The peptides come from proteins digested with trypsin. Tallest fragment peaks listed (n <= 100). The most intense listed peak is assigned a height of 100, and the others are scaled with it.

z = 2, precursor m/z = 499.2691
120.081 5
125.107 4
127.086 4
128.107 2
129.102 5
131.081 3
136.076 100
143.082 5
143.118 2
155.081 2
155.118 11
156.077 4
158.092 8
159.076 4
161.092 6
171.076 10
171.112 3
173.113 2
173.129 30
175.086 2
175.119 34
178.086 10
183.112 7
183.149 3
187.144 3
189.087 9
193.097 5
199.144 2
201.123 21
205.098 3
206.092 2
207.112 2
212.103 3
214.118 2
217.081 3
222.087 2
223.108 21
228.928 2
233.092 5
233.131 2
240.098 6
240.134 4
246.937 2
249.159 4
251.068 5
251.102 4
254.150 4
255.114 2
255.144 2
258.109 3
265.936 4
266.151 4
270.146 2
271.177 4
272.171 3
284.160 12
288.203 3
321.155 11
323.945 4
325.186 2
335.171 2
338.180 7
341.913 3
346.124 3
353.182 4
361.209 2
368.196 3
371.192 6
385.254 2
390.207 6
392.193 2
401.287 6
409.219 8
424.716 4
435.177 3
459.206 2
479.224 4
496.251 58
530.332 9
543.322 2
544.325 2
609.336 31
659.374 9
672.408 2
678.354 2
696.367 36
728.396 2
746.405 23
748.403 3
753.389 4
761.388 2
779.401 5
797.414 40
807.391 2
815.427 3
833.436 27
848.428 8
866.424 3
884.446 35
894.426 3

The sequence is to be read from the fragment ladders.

Charge 2+ and m/z 499.2691 put the neutral mass of the precursor at 996.524 Da.

Stepping through the y ions from the C-terminus, beginning from water plus a proton (19.018):
y1 175.119: +156.101 = R
y2 338.180: +163.061 = Y
y3 409.219: +71.039 = A
y4 496.251: +87.032 = S
y5 609.336: +113.085 = L/I
y6 696.367: +87.031 = S
y7 797.414: +101.047 = T
y8 884.446: +87.032 = S
Final y -> MH+: 113.08 = L/I

LSTSLSAYR, calculated mass 996.524 Da, is the peptide that was matched. The masses do not tell L from I, so that choice is not read from the ladders.

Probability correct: 0.99
Fragment assignments: Y immonium (136.076), y4 (496.251), y7 (797.414), y6 (696.367), y8 (884.446), y1 (175.119), y5 (609.336), a2 (173.129), b2 (201.123), b3-H2O (284.160), y2-NH3 (321.155), ST-H2O internal (171.076), ST internal (189.087), y3 (409.219), y1-NH3 (158.092), y2 (338.180), b2-H2O (183.112), y7-H2O 2+ (390.207), b4-H2O (371.192), ST-CO internal (161.092), y7-H2O (779.401), y4-NH3 (479.224), SA internal (159.076), SA-CO internal (131.081), y3-NH3 (392.193), y6-H2O (678.354)